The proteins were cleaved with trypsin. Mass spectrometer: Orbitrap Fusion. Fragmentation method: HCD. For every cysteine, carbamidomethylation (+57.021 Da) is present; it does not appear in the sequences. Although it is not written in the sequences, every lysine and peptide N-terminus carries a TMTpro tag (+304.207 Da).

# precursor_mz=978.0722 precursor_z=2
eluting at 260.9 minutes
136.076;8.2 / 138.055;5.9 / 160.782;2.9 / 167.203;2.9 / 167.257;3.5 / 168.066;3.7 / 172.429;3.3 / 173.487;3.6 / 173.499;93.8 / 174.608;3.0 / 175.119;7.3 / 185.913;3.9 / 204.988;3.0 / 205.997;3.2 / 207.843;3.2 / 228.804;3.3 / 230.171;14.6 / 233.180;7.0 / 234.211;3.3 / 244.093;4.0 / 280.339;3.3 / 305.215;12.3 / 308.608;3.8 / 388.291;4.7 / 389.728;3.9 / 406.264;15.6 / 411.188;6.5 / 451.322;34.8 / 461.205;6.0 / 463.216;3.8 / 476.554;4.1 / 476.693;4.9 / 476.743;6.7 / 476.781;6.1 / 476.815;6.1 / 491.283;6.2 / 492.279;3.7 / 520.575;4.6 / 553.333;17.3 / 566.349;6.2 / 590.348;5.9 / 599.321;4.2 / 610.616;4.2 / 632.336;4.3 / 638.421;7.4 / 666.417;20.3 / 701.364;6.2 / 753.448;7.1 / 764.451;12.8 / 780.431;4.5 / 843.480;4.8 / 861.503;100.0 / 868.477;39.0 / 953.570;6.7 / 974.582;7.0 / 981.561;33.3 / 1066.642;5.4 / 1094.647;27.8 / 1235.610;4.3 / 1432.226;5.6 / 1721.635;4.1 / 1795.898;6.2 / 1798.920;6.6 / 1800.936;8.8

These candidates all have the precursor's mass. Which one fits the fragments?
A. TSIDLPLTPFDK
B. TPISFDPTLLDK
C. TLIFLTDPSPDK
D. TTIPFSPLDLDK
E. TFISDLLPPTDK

Option E. How many b and y ions match? 3 for A, 4 for B, 3 for C, 3 for D and 12 for E.

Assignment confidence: confident, 99%
Fragment ions: whole tag = 305.215, b1 = 406.264, PPTD internal = 411.188, y1 = 451.322, b2 = 553.333, y2 = 566.349, a3 = 638.421, b3 = 666.417, b4 = 753.448, y4 = 764.451, y5 = 861.503, b5 = 868.477, a6 = 953.570, y6 = 974.582, b6 = 981.561, b7 = 1094.647